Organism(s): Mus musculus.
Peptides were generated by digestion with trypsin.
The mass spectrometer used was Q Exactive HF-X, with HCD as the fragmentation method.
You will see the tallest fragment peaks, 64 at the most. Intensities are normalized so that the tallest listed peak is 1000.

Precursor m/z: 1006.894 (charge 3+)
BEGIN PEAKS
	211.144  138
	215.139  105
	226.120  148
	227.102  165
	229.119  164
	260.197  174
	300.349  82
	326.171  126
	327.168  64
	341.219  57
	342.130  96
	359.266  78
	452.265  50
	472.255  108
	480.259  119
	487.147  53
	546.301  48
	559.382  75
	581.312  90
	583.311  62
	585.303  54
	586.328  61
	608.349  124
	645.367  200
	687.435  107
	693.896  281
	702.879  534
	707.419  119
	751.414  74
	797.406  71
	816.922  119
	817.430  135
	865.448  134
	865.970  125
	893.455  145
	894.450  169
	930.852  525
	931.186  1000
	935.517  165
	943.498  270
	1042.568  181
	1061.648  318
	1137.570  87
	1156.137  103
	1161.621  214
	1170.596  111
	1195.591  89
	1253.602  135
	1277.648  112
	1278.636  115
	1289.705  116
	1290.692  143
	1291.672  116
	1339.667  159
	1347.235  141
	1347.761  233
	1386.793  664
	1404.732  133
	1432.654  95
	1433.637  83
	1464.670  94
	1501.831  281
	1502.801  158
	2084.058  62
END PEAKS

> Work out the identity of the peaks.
{"260.197": "y2", "359.266": "y3", "559.382": "y5", "687.435": "y6", "1061.648": "y9", "645.367": "y11(2+)", "1386.793": "y12", "693.896": "y12(2+)", "1501.831": "y13", "751.414": "y13(2+)", "1042.568": "y18(2+)", "1156.137": "y20(2+)", "1347.235": "y23(2+)", "930.852": "y24(3+)", "229.119": "b2", "326.171": "b3", "935.517": "b8", "1161.621": "b10", "581.312": "b10(2+)", "816.922": "b14(2+)", "865.448": "b15(2+)", "1289.705": "y22-H2O(2+)", "342.130": "int. PED", "480.259": "int. PPWV", "608.349": "int. PPWVK", "707.419": "int. PPWVKV", "817.430": "b14(2+) M+1", "931.186": "y24(3+) M+1"}

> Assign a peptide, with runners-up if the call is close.
DIPPWVKVPEDLKDPEVFQVQSLVLK
Confidence: confident